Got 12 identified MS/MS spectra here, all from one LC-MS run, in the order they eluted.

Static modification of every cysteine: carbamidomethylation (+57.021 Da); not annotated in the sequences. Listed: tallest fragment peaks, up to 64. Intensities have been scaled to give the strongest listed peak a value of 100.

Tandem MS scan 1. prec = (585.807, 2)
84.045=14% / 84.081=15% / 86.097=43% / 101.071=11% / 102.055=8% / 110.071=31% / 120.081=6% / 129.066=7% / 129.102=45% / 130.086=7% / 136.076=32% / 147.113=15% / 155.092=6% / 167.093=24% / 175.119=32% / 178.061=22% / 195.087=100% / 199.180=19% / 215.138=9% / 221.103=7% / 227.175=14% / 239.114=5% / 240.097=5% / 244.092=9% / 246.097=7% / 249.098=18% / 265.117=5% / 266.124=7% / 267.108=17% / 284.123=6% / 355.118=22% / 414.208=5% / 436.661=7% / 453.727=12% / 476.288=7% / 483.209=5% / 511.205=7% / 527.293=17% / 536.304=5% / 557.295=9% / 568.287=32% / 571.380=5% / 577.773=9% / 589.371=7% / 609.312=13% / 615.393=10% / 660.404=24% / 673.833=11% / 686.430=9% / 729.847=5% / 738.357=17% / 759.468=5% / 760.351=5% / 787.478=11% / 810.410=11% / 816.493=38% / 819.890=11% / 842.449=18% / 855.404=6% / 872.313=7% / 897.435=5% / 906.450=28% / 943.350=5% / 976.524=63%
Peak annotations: 175.119 [y1 +R]; 589.371 [y5]; 660.404 [y6 +A]; 759.468 [y7 +V]; 816.493 [y8 +G]; 976.524 [y9 +C]; 557.295 [y10++ +H]; 195.087 [b2 +GH]; 355.118 [b3 +C]; 511.205 [b5 +GV]; 167.093 [a2]; 483.209 [a5]; 215.138 [internal TI]; 86.097 [imm(L/I)]; 110.071 [imm(H)]
Sequence: GHCGVAISTIR
Match confidence: 99%

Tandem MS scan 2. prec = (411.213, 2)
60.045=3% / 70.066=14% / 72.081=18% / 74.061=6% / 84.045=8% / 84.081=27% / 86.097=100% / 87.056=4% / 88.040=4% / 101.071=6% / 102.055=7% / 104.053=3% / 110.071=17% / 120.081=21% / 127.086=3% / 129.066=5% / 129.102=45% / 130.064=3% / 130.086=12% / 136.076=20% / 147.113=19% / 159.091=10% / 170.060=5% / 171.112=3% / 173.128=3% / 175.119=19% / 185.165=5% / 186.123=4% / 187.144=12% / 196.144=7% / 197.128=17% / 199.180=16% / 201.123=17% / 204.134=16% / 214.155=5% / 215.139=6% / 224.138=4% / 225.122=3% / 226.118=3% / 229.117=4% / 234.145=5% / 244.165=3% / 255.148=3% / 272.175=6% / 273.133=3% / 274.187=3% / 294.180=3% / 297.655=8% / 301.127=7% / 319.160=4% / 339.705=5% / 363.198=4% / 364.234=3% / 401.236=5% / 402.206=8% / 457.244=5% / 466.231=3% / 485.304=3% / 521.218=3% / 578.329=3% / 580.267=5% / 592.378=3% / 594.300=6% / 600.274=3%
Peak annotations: 147.113 [y1 +K]; 204.134 [y2 +G]; 319.160 [y3 +D]; 466.231 [y4 +F]; 580.267 [y5 +N]; 129.102 [y1-H2O]; 130.086 [y1-NH3]; 186.123 [y2-H2O]; 224.138 [b2-H2O]; 225.122 [b2-NH3]; 600.274 [b5-H2O]; 101.071 [a1]; 214.155 [a2]; 402.206 [p-H2O++]; 84.045 [imm(Q-NH3)]; 84.081 [imm(K-NH3)]; 86.097 [imm(L/I)]; 87.056 [imm(N)]; 88.040 [imm(D)]; 120.081 [imm(F)]
Sequence: QINFDGK
Match confidence: 99%

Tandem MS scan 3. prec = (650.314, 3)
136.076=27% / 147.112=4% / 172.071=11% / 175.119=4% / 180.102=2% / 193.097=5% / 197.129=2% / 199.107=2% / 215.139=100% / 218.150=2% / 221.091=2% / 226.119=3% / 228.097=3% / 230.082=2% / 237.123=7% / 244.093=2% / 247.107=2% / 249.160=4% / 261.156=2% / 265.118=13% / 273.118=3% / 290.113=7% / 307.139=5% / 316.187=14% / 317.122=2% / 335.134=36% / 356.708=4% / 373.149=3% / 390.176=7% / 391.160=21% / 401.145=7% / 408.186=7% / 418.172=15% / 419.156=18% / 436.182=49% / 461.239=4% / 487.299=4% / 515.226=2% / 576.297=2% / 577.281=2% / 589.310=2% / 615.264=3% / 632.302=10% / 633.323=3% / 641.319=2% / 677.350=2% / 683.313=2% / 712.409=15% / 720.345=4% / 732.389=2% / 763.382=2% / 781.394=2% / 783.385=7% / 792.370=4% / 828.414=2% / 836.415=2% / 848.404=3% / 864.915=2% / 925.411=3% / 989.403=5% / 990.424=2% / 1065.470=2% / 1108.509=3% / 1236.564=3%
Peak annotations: 147.112 [y1 +K]; 261.156 [y2 +N]; 683.313 [y5 +CVY]; 677.350 [y11++]; 783.385 [y13++ +PD]; 864.915 [y14++ +Y]; 221.091 [b2 +GY]; 193.097 [a2]; 136.076 [imm(Y)]
Sequence: GYYPDKDGKEICVYNK
Match confidence: 90%

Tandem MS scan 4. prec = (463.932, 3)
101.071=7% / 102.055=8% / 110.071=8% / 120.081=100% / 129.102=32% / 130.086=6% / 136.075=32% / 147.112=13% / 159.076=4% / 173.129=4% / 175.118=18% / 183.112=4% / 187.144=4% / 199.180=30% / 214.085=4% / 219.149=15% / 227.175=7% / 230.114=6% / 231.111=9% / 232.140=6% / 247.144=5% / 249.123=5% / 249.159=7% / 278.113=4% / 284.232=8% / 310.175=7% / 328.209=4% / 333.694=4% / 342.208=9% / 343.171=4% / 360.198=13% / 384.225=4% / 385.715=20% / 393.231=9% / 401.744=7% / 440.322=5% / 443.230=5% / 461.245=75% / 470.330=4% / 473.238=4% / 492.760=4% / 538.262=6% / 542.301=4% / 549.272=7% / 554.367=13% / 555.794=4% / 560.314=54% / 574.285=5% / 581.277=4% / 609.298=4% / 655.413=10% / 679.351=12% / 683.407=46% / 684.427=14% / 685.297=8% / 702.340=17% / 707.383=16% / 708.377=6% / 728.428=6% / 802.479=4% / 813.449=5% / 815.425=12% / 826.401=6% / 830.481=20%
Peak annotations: 147.112 [y1 +K]; 187.144 [y3++ +IL]; 470.330 [y4 +P]; 728.428 [y8]; 129.102 [y1-H2O]; 130.086 [y1-NH3]; 702.340 [b6-NH3]; 101.071 [imm(Q)]; 102.055 [imm(E)]; 136.075 [imm(Y)]
Sequence: KYQEIGGGSPILK
Match confidence: 90%

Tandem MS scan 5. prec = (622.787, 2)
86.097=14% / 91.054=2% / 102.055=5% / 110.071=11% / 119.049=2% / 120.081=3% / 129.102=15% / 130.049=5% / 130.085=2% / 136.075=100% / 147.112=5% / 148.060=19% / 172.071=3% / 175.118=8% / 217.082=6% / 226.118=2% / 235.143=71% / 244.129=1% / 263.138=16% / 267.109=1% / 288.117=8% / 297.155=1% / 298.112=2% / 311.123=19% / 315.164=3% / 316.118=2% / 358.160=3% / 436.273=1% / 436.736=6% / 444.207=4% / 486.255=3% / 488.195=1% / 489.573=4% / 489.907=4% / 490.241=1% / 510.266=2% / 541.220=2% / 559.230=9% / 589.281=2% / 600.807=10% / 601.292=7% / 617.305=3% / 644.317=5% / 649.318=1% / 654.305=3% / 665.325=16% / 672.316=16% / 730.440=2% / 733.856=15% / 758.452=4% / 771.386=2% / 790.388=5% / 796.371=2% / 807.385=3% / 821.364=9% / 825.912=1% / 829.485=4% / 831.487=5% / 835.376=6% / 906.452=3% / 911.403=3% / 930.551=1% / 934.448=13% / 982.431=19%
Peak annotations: 148.060 [y1 +E]; 311.123 [y2 +Y]; 796.371 [y6]; 911.403 [y7 +D]; 982.431 [y8 +A]; 263.138 [b2 +YV]; 821.364 [b7]; 934.448 [b8 +I]; 130.049 [y1-H2O]; 235.143 [a2]; 906.452 [a8]; 244.129 [internal DK]; 315.164 [internal ADK]; 358.160 [internal EDI]; 444.207 [internal ADKE]; 486.255 [internal KEDI]; 488.195 [internal DKED]; 86.097 [imm(L/I)]; 102.055 [imm(E)]; 136.075 [imm(Y)]
Sequence: YVADKEDIYE
Match confidence: 99%

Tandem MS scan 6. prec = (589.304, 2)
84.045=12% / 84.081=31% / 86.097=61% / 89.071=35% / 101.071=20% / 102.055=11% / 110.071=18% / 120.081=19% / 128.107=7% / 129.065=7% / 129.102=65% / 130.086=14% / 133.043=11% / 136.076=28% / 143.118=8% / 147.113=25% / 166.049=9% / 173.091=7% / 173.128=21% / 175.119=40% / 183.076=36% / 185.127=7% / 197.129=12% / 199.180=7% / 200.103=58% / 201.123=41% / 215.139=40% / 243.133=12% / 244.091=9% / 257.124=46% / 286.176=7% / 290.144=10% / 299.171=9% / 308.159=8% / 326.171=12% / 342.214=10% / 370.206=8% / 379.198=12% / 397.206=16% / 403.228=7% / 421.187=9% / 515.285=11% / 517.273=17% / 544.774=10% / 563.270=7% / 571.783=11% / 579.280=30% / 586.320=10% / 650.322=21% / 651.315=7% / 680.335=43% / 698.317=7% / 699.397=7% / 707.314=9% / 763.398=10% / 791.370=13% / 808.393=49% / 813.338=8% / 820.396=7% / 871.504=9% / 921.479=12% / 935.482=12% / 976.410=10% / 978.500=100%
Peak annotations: 175.119 [y1 +R]; 290.144 [y2 +D]; 403.228 [y3 +L]; 517.273 [y4 +N]; 680.335 [y5 +Y]; 808.393 [y6 +Q]; 921.479 [y7 +L]; 978.500 [y8 +G]; 200.103 [b2 +AQ]; 257.124 [b3 +G]; 370.206 [b4 +L]; 791.370 [y6-NH3]; 544.774 [y9-H2O++]; 183.076 [b2-NH3]; 342.214 [a4]; 299.171 [internal QGL]; 84.045 [imm(Q-NH3)]; 86.097 [imm(L/I)]; 101.071 [imm(Q)]; 136.076 [imm(Y)]
Sequence: AQGLQYNLDR
Match confidence: 99%

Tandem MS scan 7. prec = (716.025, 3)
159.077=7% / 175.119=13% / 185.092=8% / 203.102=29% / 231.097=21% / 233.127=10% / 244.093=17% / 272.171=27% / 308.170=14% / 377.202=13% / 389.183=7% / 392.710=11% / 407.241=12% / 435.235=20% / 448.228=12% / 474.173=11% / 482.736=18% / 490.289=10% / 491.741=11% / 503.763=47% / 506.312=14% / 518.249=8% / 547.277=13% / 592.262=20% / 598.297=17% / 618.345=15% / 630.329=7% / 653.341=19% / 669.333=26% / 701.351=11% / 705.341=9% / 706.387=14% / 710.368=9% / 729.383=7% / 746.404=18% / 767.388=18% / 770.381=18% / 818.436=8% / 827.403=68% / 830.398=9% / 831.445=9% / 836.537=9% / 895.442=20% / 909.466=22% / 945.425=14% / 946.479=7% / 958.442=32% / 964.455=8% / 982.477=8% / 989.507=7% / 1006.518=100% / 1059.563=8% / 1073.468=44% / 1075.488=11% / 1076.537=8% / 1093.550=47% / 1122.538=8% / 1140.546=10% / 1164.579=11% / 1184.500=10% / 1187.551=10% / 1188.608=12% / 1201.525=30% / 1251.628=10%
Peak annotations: 377.202 [y3 +TEK]; 490.289 [y4 +L]; 618.345 [y5 +Q]; 746.404 [y6 +Q]; 909.466 [y7 +Y]; 1006.518 [y8 +P]; 503.763 [y8++]; 1093.550 [y9 +S]; 547.277 [y9++]; 1164.579 [y10 +A]; 1251.628 [y11 +S]; 308.170 [b3 +LGH]; 407.241 [b4 +V]; 506.312 [b5 +V]; 653.341 [b6 +M[Oxidation]]; 710.368 [b7 +G]; 767.388 [b8 +G]; 895.442 [b9 +Q]; 448.228 [b9++]; 982.477 [b10 +S]; 491.741 [b10++]; 1140.546 [b12 +AS]; 729.383 [y6-NH3]; 989.507 [y8-NH3]; 1076.537 [y9-NH3]; 831.445 [b9-CH4SO]; 964.455 [b10-H2O]; 482.736 [b10-H2O++]; 518.249 [b11-H2O++]; 1122.538 [b12-H2O]; 159.077 [internal SA]; 185.092 [internal SP]; 203.102 [internal TE-CO]; 231.097 [internal TE]; 389.183 [internal PYQ]
Sequence: LGHVVM[Oxidation]GGQSASPYQQLTEK
Match confidence: 99%
Likely interfering peptide: RGGETTVEDELQQAQHVHN (3+, m/z 716.67): 705.341 [y6]; 830.398 [b8]; 945.425 [b9]; 1187.551 [b11]

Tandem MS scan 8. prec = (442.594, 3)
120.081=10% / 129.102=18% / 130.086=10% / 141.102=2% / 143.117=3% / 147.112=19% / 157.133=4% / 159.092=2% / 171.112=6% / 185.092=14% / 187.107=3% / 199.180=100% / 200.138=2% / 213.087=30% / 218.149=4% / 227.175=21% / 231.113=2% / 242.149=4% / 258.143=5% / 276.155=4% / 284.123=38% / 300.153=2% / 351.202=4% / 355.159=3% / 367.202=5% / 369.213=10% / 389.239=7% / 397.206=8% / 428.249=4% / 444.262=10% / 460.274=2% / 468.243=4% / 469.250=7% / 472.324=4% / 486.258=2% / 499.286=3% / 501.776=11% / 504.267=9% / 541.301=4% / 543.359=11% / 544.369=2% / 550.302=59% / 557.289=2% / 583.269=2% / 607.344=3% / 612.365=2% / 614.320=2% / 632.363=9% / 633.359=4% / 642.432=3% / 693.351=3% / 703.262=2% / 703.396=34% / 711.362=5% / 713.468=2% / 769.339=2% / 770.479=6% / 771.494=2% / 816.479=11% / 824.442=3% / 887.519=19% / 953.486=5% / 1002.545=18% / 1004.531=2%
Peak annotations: 147.112 [y1 +K]; 276.155 [y2 +E]; 389.239 [y3 +I]; 504.267 [y4 +D]; 632.363 [y5 +K]; 703.396 [y6 +A]; 816.479 [y7 +I]; 887.519 [y8 +A]; 444.262 [y8++]; 1002.545 [y9 +D]; 501.776 [y9++]; 550.302 [y10++ +P]; 367.202 [y10+++]; 227.175 [b2 +LL]; 129.102 [y1-H2O]; 130.086 [y1-NH3]; 258.143 [y2-H2O]; 486.258 [y4-H2O]; 541.301 [y10-H2O++]; 199.180 [a2]; 185.092 [internal PD-CO]; 200.138 [internal AK]; 213.087 [internal PD]; 284.123 [internal PDA]; 300.153 [internal DAI]; 397.206 [internal LPDA]; 428.249 [internal IAKD]; 468.243 [internal PDAIA]
Sequence: LLPDAIAKDIEK
Match confidence: 99%

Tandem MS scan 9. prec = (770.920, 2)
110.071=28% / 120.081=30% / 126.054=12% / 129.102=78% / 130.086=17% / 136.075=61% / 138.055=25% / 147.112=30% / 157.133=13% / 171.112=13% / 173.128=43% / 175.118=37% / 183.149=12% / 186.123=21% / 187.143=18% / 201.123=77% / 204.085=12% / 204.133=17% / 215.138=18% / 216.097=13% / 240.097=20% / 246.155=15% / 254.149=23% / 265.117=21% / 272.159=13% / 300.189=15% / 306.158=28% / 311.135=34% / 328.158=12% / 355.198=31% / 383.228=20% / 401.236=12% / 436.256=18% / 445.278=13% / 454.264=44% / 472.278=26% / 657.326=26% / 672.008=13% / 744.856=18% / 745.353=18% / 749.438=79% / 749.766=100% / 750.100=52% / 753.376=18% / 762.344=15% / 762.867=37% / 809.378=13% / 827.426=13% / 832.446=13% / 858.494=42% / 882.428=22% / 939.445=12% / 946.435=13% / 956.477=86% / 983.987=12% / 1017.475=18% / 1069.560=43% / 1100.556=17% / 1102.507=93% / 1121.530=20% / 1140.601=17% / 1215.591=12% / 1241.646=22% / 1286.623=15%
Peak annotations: 147.112 [y1 +K]; 204.133 [y2 +G]; 445.278 [y4 +QL]; 956.477 [y10]; 1069.560 [y11 +L]; 1140.601 [y12 +A]; 1241.646 [y13 +T]; 201.123 [b2 +SL]; 300.189 [b3 +V]; 401.236 [b4 +T]; 472.278 [b5 +A]; 129.102 [y1-H2O]; 130.086 [y1-NH3]; 186.123 [y2-H2O]; 882.428 [y9-NH3]; 939.445 [y10-NH3]; 383.228 [b4-H2O]; 454.264 [b5-H2O]; 173.128 [a2]; 254.149 [internal VTA-H2O]; 272.159 [internal VTA]
Sequence: SLVTALGQPGGDQLGK
Match confidence: 99%

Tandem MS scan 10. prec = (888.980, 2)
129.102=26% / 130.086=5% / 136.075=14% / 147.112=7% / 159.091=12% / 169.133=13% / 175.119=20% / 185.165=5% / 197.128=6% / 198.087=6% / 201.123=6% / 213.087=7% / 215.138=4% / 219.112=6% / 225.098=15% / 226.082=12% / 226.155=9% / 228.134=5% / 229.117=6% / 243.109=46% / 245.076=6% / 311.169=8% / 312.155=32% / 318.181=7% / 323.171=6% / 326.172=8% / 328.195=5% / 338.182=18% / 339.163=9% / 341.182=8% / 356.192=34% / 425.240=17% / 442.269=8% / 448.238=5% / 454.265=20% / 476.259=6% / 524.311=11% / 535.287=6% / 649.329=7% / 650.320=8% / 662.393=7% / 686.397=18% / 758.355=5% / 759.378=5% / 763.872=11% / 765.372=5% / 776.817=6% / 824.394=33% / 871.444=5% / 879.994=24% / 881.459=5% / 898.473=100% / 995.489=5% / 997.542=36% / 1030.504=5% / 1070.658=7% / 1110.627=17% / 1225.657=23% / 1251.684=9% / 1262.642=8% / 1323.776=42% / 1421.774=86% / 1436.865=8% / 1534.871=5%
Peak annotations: 175.119 [y1 +R]; 686.397 [y6]; 898.473 [y8 +PD]; 997.542 [y9 +V]; 1110.627 [y10 +I]; 1225.657 [y11 +D]; 1421.774 [y13 +PV]; 243.109 [b2 +QN]; 356.192 [b3 +L]; 225.098 [b2-H2O]; 226.082 [b2-NH3]; 338.182 [b3-H2O]; 339.163 [b3-NH3]; 535.287 [b5-NH3]; 649.329 [b6-H2O]; 650.320 [b6-NH3]; 328.195 [a3]; 169.133 [internal PV-CO]; 197.128 [internal PV]; 201.123 [internal DI-CO]; 213.087 [internal PD]; 228.134 [internal NL]; 229.117 [internal DI]; 312.155 [internal PVD]; 425.240 [internal LPVD]; 524.311 [internal PVDIV]
Sequence: QNLPVDIVPDNQVAVR
Match confidence: 99%

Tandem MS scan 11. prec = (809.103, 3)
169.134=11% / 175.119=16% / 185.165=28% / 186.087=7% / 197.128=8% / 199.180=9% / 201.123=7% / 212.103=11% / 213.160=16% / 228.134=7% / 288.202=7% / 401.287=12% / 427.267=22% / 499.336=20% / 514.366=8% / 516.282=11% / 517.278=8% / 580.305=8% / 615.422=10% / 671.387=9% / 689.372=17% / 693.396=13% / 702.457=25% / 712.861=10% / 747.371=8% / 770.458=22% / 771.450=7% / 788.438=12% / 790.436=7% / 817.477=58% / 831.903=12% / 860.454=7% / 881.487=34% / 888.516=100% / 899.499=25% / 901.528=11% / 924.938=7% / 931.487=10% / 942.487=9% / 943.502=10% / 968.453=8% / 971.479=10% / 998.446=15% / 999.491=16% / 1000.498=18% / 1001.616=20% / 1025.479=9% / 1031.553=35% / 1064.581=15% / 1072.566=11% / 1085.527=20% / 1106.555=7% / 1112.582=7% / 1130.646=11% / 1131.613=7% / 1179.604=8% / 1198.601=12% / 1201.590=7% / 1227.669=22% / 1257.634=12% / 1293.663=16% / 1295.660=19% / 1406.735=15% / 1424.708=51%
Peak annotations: 790.436 [y7]; 1031.553 [y10 +PGS]; 516.282 [y10++]; 1227.669 [y12 +PV]; 580.305 [b5]; 693.396 [b6 +L]; 971.479 [b8 +YD]; 1085.527 [b9 +N]; 1198.601 [b10 +I]; 1295.660 [b11 +P]; 860.454 [y8-NH3]; 931.487 [b17-H2O++]
Sequence: HTIDILYDNIPVPGSPFSVNVK
Match confidence: 90%

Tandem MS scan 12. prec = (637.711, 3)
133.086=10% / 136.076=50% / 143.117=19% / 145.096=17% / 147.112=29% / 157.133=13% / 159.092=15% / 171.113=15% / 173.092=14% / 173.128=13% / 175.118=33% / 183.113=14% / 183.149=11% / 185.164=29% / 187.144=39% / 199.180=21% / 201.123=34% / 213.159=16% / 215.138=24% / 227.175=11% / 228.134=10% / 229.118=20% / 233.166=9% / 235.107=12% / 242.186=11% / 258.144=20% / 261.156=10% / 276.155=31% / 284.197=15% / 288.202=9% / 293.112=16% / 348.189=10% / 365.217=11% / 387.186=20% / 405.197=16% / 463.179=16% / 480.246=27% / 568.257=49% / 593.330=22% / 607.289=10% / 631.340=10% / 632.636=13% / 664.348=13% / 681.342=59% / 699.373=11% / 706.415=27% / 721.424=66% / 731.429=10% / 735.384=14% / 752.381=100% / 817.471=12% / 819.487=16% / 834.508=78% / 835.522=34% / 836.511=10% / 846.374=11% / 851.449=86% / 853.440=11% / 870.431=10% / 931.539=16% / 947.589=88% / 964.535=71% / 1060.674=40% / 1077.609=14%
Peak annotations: 147.112 [y1 +K]; 276.155 [y2 +E]; 405.197 [y3 +E]; 568.257 [y4 +Y]; 681.342 [y5 +L]; 752.381 [y6 +A]; 851.449 [y7 +V]; 964.535 [y8 +I]; 1077.609 [y9 +I]; 242.186 [b2 +KL]; 721.424 [b7]; 834.508 [b8 +L]; 947.589 [b9 +I]; 1060.674 [b10 +I]; 258.144 [y2-H2O]; 387.186 [y3-H2O]; 817.471 [b8-NH3]; 143.117 [internal VA-CO]; 171.113 [internal VA]; 185.164 [internal IV-CO]; 199.180 [internal LI-CO]; 201.123 [internal DL-CO]; 213.159 [internal IV]; 227.175 [internal LI]; 229.118 [internal DL]; 284.197 [internal IVA]; 293.112 [internal YE]; 348.189 [internal ALY]; 365.217 [internal PPVA]; 480.246 [internal PPVAD]; 593.330 [internal PPVADL]; 136.076 [imm(Y)]
Sequence: KLPPVADLIIVALYEEK
Match confidence: 99%

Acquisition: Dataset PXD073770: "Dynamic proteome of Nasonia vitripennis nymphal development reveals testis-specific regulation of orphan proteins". organism=Nasonia vitripennis. Proteins were cut into peptides with trypsin. Measured on Q Exactive HF.